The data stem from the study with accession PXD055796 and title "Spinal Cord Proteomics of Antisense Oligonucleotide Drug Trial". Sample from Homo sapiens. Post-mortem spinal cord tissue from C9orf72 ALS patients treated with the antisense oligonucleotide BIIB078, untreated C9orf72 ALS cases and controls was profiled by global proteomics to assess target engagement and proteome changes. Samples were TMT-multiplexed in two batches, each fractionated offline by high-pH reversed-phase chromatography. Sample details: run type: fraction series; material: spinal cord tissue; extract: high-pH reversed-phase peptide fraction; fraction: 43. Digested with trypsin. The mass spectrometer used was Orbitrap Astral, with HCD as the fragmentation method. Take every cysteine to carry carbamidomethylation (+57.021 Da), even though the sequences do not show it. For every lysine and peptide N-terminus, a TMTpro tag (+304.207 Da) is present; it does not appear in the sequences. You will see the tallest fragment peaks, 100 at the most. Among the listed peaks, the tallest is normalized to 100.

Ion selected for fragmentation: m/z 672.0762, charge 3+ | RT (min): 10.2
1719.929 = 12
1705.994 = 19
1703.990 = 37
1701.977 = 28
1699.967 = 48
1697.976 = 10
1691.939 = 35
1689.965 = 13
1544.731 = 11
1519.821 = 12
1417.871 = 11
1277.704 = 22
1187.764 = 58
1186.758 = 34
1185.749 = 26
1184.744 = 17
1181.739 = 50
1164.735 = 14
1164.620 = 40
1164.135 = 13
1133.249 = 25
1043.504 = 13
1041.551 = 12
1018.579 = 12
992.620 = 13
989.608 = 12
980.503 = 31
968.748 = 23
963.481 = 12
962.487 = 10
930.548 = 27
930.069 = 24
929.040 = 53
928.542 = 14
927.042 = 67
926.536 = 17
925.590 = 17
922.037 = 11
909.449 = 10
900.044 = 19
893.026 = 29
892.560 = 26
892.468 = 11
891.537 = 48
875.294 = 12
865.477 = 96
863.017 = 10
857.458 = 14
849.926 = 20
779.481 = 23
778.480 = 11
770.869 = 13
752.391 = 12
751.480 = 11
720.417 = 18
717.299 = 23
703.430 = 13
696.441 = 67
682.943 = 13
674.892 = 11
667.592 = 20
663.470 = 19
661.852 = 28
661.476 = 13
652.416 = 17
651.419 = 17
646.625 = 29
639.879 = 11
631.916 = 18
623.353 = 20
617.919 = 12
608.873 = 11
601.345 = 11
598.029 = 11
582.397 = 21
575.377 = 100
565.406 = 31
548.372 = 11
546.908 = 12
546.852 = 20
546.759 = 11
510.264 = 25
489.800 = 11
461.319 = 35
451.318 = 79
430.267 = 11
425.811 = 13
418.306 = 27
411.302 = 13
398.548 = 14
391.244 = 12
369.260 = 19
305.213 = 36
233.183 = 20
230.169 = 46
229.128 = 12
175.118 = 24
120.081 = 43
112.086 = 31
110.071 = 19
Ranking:
1. KLALDIEIATYR 70%
2. KLALDLEIATYR 25%
Identified fragments (first sequence): 175.12: y1 | 510.26: y4 | 623.35: y5 | 752.39: y6 | 865.48: y7 | 980.50: y8 | 1164.62: y10 | 1277.70: y11 | 369.26: b1++ | 461.32: b3++ | 575.38: b5++ | 631.92: b6++ | 696.44: b7++ | 962.49: y8-H2O | 963.48: y8-NH3 | 112.09: immonium R-NH3 | 305.21: cleaved tag